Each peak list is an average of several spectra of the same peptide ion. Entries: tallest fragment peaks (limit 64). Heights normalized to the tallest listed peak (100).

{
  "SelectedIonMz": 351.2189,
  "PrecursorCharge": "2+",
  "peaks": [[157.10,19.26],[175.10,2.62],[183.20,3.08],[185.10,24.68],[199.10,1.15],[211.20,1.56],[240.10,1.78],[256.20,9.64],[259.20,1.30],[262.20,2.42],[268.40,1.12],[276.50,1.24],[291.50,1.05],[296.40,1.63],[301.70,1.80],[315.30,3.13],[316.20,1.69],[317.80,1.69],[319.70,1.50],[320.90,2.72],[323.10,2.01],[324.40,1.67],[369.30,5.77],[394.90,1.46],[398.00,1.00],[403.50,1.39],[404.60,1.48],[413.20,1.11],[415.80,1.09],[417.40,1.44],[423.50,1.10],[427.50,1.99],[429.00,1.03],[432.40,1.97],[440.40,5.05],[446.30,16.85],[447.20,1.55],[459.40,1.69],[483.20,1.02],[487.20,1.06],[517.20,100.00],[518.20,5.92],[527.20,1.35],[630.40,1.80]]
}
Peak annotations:
- 175.10: y1 +R
- 262.20: y2 +S
- 446.30: y4 +IA
- 517.20: y5 +A
- 185.10: b2 +AL
- 256.20: b3 +A
- 369.30: b4 +I
- 440.40: b5 +A
- 315.30: y3-H2O
- 157.10: y1-H2O or a2
- 447.20: y4 iso1
- 518.20: y5 iso1
ID: ALAIASR
Reliability: confident, 99%
Other possibilities: n/a
Modified residues: none
Calculated mass: 700.4232 Da
Bond coverage: 5 of 6
Protein match: Beta-hexosaminidase (nagZ, P75949)
Residues: 142-148
Order taken from the database: A1-L2

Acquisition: The sample comes from Escherichia coli. MS2 fragmentation method: CID. Expect fragment mass errors of up to 0.5 m/z.